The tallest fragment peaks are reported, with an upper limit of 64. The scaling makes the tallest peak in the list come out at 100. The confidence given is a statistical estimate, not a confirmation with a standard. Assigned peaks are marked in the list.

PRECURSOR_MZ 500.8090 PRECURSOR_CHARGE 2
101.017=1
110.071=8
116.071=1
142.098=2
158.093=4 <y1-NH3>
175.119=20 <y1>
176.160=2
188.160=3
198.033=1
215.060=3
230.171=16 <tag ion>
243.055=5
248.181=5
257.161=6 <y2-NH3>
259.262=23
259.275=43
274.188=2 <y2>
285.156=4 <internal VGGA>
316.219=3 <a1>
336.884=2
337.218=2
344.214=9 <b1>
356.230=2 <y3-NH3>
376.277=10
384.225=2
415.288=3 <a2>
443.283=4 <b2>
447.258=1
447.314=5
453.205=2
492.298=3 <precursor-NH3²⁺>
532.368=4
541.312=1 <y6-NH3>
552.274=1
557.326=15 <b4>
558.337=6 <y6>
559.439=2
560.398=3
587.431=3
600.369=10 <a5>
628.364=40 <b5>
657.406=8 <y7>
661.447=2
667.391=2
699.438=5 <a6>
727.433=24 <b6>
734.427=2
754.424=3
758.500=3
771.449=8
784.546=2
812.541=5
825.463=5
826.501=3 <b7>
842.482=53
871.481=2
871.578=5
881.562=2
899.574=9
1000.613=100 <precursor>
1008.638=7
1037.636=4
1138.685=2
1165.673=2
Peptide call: (tmt)-NVGGAVVR, 99%
Modifications: a TMT 6/10/11-plex tag on the N-terminus | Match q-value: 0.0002 | Protein: Uncharacterized protein YrkN (yrkN, P54441)

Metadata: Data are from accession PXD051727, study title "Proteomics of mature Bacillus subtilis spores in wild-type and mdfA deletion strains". Sample from Bacillus subtilis PY79. Sample details: strain: PY79; material: mature spores; extract: high pH reversed-phase peptide fraction; fraction: 4. Proteins were digested with trypsin. For these measurements the instrument was Orbitrap Fusion.